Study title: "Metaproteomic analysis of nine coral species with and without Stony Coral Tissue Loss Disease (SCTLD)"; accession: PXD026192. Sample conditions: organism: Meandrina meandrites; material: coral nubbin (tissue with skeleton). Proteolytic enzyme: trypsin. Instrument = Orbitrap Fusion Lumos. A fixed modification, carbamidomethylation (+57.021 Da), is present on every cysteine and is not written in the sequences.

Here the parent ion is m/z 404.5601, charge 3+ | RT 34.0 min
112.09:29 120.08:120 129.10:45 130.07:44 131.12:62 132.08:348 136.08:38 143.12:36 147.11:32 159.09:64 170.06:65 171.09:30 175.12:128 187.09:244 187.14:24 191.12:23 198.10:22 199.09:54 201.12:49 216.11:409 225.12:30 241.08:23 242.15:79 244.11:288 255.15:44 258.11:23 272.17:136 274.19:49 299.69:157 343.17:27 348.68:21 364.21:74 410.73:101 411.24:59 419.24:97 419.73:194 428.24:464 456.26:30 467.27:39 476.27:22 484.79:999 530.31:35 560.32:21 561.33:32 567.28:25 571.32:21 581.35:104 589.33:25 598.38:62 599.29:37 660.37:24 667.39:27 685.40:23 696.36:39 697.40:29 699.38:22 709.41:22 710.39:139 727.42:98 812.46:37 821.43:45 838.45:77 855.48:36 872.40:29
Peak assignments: 175.12 is y1, 272.17 is y2, 598.38 is y5, 299.69 is y5++, 727.42 is y6, 364.21 is y6++, 855.48 is y7, 428.24 is y7++, 484.79 is y8++, 244.11 is b2, 255.15 is y2-NH3, 581.35 is y5-NH3, 709.41 is y6-H2O, 710.39 is y6-NH3, 838.45 is y7-NH3, 419.24 is y7-H2O++, 419.73 is y7-NH3++, 476.27 is y8-NH3++, 216.11 is a2, 242.15 is internal IQ, 258.11 is internal QE, 456.26 is internal EGLR, 112.09 is immonium R-NH3, 159.09 is immonium W
Likeliest peptide: GWIQEGLRPR - near certain, 99%
Formula: C54H86N18O14; Theoretical neutral mass: 1210.6571 Da; Error: +1.1 ppm; Matched intensity: 65%; Cleavages seen: 6 of 9; Neutral mass: 1210.658 Da